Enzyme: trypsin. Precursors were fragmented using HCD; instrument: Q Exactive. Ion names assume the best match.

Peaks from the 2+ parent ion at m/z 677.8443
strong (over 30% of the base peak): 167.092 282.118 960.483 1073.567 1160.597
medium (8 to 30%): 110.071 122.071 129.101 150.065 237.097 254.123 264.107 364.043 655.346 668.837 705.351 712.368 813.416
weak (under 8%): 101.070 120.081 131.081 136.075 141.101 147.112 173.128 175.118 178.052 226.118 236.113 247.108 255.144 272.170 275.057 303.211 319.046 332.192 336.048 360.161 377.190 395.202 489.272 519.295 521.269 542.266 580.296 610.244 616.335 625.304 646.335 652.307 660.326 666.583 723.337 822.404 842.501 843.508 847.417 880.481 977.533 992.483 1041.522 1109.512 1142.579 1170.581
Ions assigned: 101.070 -> imm Q | 110.071 -> imm H | 120.081 -> imm F | 167.092 -> a1 | 175.118 -> y1 | 226.118 -> internal PQ | 254.123 -> a2 | 255.144 -> y2-NH3 | 264.107 -> b2-H2O | 272.170 -> y2 | 282.118 -> b2 | 377.190 -> b3-H2O | 395.202 -> b3 | 542.266 -> b4 | 625.304 -> b5-H2O | 668.837 -> prec-H2O(2+) | 712.368 -> y6 | 813.416 -> y7 | 960.483 -> y8 | 1073.567 -> y9 | 1142.579 -> y10-H2O | 1160.597 -> y10
Rank 1: H(+57.02)SIFTPQTNPR (uncertain, 45%) / (+57.02)-HSIFTPQTNPR (uncertain, 45%)
Precursor neutral mass: 1353.674 Da